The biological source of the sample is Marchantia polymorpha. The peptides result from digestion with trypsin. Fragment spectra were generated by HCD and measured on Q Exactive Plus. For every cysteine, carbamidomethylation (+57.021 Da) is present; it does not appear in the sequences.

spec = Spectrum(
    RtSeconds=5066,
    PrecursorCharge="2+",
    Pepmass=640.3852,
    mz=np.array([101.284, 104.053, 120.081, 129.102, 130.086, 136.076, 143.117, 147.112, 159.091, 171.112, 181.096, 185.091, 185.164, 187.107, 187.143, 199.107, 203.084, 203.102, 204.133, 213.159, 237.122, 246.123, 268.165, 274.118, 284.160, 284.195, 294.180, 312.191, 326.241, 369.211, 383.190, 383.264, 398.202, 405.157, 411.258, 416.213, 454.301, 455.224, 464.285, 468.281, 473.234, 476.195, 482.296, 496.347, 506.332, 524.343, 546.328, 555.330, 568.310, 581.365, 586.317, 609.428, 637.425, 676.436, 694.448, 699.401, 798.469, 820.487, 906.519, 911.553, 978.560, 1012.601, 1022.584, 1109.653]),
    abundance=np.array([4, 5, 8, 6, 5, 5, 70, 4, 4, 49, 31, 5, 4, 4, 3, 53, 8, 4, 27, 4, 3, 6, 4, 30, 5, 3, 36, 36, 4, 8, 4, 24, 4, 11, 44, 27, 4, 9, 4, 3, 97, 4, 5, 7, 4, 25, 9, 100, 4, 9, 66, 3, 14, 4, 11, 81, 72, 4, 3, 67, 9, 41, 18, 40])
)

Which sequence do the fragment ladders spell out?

The precursor has m/z 640.3852 and charge 2+, which gives a neutral mass of 1278.756 Da.

We read the y series from the C-terminus, starting from water plus a proton (19.018):
y1 147.112: +128.094 = K
y2 204.133: +57.021 = G
y4 416.213: +212.080 = a gap that could be D + P
y5 473.234: +57.021 = G
y6 586.317: +113.083 = L/I
y7 699.401: +113.084 = L/I
y8 798.469: +99.068 = V
y9 911.553: +113.084 = L/I
y10 1012.601: +101.048 = T
y11 1109.653: +97.052 = P
Remaining mass between the last y ion and MH+: 170.11 = a gap that could be A + V, or G + L/I

b series read N-terminus first; origin at a proton (1.007):
b2 171.112: +170.105 = a gap that could be A + V, or G + L/I
b3 268.165: +97.053 = P
b4 369.211: +101.046 = T
b5 482.296: +113.085 = L/I
b6 581.365: +99.069 = V
b7 694.448: +113.083 = L/I

So far the sequence reads {170.105}PTLVLLG{212.080}GK, with masses in place of the unread parts. I and L are not distinguished.

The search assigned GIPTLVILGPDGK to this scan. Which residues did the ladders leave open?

170.105 Da is GI, whose residues add up to 170.106.
212.080 Da is PD, whose residues add up to 212.080.
Its calculated mass is 1278.755 Da, and the precursor gives 1278.756.

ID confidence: confident
Annotated peaks: {"y11++": 555.330, "y5": 473.234, "y7": 699.401, "y8": 798.469, "a2": 143.117, "y9": 911.553, "y6": 586.317, "PT internal": 199.107, "b2": 171.112, "PTLV internal": 411.258, "y10": 1012.601, "y11": 1109.653, "IPT-H2O internal": 294.180, "IPT internal": 312.191, "PT-H2O internal": 181.096, "y4": 416.213, "y2": 204.133, "PTLVI internal": 524.343, "VILG internal": 383.264, "PTLVIL internal": 637.425, "b7": 694.448, "y5-H2O": 455.224, "y11-H2O++": 546.328, "b6": 581.365, "b4": 369.211, "y1-H2O": 129.102, "b5": 482.296, "y1-NH3": 130.086, "LV internal": 213.159, "y6-H2O": 568.310, "LVI internal": 326.241, "y4-H2O": 398.202, "LGPD internal": 383.190, "b5-H2O": 464.285, "y1": 147.112, "b3": 268.165, "a5": 454.301, "y2-NH3": 187.107, "LV-CO internal": 185.164, "b7-H2O": 676.436, "ILG internal": 284.195}